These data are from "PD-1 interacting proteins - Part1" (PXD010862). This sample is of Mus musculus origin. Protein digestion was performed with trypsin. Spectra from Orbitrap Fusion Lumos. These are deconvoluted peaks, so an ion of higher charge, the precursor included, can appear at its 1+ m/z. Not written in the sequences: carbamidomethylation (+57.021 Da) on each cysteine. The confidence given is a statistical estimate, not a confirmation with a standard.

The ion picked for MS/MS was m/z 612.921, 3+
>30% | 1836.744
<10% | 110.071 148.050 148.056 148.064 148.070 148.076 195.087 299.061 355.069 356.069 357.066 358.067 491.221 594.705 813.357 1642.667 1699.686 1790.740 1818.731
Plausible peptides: {"HGSSSGSSSSYGQHGS[+27.9949]GSR": "unlikely", "HGSSSGSSSSYGQHGSGS[+27.9949]R": "unlikely"}
The peaks do not settle the modification site.
Peaks accounted for for the first candidate:
m/z 1836.744: precursor
m/z 1699.686: y18
m/z 813.357: y8
m/z 110.071: H immonium
m/z 491.221: y5
m/z 1642.667: y17
m/z 195.087: b2